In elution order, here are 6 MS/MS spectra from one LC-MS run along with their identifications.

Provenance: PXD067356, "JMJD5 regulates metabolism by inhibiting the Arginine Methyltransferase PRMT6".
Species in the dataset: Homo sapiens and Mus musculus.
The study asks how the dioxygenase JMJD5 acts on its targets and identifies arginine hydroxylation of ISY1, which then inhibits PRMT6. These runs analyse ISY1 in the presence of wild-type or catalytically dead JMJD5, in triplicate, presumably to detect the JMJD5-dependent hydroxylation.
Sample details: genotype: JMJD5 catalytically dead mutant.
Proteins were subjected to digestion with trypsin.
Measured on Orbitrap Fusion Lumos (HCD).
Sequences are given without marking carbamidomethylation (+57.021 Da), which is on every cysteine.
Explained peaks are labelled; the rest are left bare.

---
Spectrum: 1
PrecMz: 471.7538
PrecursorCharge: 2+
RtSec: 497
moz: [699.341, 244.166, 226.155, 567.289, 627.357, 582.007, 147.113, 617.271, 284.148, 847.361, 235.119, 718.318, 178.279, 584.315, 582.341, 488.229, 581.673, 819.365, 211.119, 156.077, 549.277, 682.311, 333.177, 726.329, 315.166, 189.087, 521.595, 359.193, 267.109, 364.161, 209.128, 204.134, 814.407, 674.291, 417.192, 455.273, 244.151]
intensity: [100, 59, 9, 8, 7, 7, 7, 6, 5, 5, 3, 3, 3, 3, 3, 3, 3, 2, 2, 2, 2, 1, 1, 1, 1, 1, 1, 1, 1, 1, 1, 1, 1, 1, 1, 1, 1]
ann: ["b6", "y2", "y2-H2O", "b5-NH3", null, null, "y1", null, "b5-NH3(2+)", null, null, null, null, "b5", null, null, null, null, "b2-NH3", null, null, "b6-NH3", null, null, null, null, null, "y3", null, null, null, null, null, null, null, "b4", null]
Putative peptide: ARINEDPK
Match confidence: 99%
Modifications: none; Calculated monoisotopic mass: 941.4930 Da; Explained intensity: 75%
Likely co-fragmented peptide: MREAETEPHEGK (3+, m/z 471.89): y2 204.13, y3 333.18, b3 417.19, b4 488.23, b5 617.27, b6 718.32, b7 847.36

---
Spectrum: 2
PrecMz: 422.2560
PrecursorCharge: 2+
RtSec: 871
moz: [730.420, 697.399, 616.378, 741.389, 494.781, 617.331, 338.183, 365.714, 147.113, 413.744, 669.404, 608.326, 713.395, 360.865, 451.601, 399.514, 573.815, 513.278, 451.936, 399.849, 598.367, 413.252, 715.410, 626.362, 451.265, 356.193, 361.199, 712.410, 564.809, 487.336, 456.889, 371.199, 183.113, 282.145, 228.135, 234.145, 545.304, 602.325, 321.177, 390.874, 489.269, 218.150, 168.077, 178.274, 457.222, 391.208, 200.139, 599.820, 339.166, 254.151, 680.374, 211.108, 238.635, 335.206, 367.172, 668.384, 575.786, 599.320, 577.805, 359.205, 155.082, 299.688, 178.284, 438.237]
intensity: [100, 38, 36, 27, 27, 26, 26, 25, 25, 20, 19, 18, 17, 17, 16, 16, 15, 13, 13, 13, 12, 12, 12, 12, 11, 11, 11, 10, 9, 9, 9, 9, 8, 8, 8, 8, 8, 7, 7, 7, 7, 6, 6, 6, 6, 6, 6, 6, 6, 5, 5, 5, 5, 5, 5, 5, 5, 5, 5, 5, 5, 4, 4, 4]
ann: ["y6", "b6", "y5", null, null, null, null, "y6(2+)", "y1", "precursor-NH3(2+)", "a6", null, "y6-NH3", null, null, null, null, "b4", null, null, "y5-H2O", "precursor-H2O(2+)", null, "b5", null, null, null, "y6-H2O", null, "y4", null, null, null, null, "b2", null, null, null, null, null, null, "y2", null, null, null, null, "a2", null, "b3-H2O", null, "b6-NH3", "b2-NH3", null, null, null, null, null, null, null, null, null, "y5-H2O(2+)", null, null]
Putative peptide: LNERLAK
Match confidence: 99%
Modifications: none; Calculated monoisotopic mass: 842.4974 Da; Explained intensity: 48%

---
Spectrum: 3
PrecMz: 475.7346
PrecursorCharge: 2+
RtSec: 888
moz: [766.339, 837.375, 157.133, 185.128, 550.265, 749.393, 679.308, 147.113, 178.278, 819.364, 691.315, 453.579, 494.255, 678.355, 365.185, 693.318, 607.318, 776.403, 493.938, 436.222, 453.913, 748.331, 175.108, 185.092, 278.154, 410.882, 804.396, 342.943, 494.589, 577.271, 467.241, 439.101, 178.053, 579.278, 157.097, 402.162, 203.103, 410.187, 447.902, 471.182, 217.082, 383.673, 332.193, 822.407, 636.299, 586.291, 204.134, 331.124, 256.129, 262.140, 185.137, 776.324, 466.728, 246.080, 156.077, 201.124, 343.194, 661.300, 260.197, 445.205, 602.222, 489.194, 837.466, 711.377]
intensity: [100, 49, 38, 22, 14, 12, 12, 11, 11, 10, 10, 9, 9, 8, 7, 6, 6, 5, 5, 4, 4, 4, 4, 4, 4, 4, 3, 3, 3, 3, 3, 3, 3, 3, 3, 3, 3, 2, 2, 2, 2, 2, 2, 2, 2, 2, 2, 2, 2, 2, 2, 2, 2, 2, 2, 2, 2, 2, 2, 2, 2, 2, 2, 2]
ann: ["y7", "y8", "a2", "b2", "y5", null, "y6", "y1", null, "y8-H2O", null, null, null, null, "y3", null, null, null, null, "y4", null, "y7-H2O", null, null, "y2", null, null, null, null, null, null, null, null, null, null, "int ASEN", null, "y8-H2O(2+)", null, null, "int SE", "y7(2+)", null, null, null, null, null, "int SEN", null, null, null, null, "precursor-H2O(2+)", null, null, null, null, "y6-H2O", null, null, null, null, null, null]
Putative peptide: LASENASMK
Match confidence: 99%
Modifications: none; Calculated monoisotopic mass: 949.4539 Da; Explained intensity: 64%
Likely co-fragmented peptide: TTAAFQQGK (2+, m/z 476.25): b2 203.10, y2 204.13, y3 332.19, y5 607.32, y6 678.36, y7 749.39

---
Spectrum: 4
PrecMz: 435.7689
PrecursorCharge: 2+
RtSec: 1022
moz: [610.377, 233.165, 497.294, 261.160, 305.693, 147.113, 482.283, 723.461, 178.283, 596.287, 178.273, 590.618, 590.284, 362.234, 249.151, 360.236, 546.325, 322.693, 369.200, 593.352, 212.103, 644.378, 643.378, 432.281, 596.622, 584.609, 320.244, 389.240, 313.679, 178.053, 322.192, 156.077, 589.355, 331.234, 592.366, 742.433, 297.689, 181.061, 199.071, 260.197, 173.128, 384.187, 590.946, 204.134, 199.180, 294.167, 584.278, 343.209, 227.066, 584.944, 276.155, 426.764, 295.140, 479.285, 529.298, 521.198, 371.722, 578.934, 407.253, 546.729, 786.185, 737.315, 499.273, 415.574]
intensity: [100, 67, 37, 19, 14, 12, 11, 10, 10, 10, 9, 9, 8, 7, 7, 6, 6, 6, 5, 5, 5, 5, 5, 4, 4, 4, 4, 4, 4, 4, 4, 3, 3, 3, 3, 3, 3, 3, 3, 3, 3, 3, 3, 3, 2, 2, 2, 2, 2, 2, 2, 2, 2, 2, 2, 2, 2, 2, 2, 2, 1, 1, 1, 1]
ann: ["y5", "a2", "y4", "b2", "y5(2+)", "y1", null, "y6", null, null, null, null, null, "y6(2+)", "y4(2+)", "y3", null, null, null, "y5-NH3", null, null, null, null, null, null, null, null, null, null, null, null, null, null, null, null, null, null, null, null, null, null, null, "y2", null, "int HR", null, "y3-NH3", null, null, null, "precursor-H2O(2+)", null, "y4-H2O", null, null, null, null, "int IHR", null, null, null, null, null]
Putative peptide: FIIHRGK
Match confidence: 99%
Modifications: none; Calculated monoisotopic mass: 869.5236 Da; Explained intensity: 62%

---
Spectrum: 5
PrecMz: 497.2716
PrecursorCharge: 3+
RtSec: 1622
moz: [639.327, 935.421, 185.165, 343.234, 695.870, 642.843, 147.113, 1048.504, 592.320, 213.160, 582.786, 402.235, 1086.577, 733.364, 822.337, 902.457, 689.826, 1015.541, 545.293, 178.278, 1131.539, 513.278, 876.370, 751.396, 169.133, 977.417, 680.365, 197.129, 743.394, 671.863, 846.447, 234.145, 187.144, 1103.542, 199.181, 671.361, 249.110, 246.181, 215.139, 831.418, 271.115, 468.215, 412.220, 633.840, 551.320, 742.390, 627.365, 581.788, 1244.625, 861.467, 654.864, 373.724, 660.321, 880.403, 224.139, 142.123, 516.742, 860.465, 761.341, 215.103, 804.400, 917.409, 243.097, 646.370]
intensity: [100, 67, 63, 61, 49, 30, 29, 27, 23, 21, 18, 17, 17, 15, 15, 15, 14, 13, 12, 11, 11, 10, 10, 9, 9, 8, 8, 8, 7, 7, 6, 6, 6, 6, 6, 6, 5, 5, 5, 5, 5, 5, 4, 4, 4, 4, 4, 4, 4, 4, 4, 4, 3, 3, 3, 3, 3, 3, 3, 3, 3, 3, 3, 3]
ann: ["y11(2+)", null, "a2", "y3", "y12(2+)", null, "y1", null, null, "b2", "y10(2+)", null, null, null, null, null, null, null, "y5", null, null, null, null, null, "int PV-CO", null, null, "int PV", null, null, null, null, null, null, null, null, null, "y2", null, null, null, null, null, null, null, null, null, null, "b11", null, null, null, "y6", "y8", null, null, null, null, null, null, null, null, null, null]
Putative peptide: VLIQRGYDSDPVK
Match confidence: 99%
Modifications: none; Calculated monoisotopic mass: 1488.7936 Da; Explained intensity: 45%

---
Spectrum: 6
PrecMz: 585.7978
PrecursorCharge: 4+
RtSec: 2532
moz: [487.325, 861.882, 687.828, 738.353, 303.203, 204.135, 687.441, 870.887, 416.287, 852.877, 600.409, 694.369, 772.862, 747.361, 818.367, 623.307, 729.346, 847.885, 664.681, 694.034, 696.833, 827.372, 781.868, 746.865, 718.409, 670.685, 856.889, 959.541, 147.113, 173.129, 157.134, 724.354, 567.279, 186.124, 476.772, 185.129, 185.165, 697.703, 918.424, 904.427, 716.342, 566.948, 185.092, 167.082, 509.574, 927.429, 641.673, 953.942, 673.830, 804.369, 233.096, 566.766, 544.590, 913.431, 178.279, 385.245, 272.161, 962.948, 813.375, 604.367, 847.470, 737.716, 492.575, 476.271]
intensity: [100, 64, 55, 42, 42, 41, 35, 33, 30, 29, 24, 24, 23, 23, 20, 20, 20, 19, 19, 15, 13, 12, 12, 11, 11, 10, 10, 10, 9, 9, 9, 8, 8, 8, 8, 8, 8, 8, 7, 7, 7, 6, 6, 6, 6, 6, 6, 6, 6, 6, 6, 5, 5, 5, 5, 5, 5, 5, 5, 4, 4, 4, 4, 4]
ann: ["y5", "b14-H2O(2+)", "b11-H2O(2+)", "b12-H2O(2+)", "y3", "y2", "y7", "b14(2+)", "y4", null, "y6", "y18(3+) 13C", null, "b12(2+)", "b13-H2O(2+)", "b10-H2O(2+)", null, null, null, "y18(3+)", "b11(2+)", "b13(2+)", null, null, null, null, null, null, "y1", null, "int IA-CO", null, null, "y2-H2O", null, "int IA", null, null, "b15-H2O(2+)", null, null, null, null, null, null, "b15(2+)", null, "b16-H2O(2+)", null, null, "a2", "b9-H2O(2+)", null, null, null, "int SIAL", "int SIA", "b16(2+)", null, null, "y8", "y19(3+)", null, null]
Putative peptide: EMADRYDRLLETCSIALVGK
Match confidence: 99%
Modifications: only the fixed ones; Calculated monoisotopic mass: 2339.1614 Da; Explained intensity: 69%